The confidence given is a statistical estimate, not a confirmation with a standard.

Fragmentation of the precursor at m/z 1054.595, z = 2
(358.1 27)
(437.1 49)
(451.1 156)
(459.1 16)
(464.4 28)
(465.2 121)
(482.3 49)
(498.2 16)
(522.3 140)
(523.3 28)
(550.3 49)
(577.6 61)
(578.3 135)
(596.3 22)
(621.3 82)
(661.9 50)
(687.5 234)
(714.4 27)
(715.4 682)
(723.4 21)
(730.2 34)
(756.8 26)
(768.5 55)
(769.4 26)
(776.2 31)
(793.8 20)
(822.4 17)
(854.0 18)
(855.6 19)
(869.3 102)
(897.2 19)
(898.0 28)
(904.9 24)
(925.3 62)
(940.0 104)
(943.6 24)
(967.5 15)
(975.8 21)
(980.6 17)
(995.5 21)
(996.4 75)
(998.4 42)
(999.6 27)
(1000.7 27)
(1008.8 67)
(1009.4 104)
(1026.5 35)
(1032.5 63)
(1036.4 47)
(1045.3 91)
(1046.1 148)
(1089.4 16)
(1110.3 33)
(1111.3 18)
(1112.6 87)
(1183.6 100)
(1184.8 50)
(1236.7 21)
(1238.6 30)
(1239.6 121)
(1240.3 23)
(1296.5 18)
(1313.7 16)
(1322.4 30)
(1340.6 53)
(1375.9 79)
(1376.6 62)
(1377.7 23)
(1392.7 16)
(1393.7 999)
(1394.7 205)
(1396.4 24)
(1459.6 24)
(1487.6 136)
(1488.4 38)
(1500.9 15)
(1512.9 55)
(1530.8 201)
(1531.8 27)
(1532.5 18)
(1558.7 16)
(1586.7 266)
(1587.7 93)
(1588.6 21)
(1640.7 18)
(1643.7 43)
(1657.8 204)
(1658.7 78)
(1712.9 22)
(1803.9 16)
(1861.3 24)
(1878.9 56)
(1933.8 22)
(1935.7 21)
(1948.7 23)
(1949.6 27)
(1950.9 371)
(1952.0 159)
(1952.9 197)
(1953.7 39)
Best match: [TMTpro]-C[Carbamidomethyl]LHPLANETFVAK[TMTpro]
Reliability: 0.99
Mods: a TMTpro tag on the N-terminus, carbamidomethylation on C1 and a TMTpro tag on K13; Elemental formula: C83[13C]14H156N20[15N]4O25S; Calculated mass: 2107.1745 Da; Cleavages seen: 10 of 12; Source protein: Four and a half LIM domains protein 1 (FHL1, Q13642); Neutral mass: 2107.175 Da; Order not shown by the fragments: P4-L5, N7-E8
Explained peaks:
- a1, 437.1
- y1, 451.1
- b1, 465.2
- y2, 522.3
- y2 iso1, 523.3
- a2, 550.3
- b2, 578.3
- y3, 621.3
- b3, 715.4
- y4, 768.5
- y4 iso1, 769.4
- y5, 869.3
- b5, 925.3
- b6, 996.4
- precursor-H2O++, 1045.3
- y7, 1112.6
- y8, 1183.6
- y8 iso1, 1184.8
- b8, 1239.6
- b9, 1340.6
- y10-H2O, 1375.9
- y10, 1393.7
- y10 iso1, 1394.7
- a10, 1459.6
- b10, 1487.6
- y11-H2O, 1512.9
- y11, 1530.8
- y11 iso1, 1531.8
- b11, 1586.7
- b11 iso1, 1587.7
- b12, 1657.8
- b12 iso1, 1658.7

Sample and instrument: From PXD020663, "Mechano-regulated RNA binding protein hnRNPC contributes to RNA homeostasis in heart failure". The analysed material came from Homo sapiens. Proteolytic enzyme: trypsin. Spectra were acquired by CID fragmentation; the instrument was Orbitrap Fusion Lumos. Low-resolution MS/MS; allow 0.5 m/z on fragment masses.